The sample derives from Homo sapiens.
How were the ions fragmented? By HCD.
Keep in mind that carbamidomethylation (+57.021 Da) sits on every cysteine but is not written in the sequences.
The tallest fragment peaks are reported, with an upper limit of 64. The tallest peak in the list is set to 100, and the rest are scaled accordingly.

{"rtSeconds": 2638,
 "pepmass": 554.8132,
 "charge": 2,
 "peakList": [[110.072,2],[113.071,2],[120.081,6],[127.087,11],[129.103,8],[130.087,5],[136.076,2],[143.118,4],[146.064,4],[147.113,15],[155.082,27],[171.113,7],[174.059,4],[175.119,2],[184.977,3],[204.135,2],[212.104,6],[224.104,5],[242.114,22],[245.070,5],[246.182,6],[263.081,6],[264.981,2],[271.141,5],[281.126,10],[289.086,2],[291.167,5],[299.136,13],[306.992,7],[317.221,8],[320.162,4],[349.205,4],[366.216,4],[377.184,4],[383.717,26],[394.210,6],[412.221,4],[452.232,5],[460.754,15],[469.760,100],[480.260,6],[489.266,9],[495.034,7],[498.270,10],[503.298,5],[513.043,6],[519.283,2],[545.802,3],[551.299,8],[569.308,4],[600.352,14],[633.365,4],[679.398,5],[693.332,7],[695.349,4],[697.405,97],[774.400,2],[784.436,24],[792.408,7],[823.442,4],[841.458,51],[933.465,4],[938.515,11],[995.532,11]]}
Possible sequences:
1. LGPGSPPWAVK (prob. 99%)
Chemical formula: C53H81N13O13
Precursor mass error: +3.8 ppm
Share of listed intensity explained: 81%
Taxon: Homo sapiens
Order not fixed by the main ion series: none
Peak annotations: y1 = 147.113; y2 = 246.182; y3 = 317.221; y4 = 503.298; y5 = 600.352; y6 = 697.405; y6^2 = 349.205; y7 = 784.436; y8 = 841.458; y9 = 938.515; y9^2 = 469.760; y10 = 995.532; y10^2 = 498.270; b2 = 171.113; b5 = 412.221; b8 = 792.408; y1-H2O = 129.103; y1-NH3 = 130.087; y7-H2O^2 = 383.717; y8-H2O = 823.442; y9-H2O^2 = 460.754; y10-H2O^2 = 489.266; b5-H2O = 394.210; b8-H2O = 774.400; a2 = 143.118; p-H2O^2 = 545.802; internal GP-CO = 127.087; internal GP = 155.082; internal GPG = 212.104; internal PGS-H2O = 224.104; internal PGS = 242.114; internal GPGS = 299.136; internal PPWA = 452.232; internal PPWAV = 551.299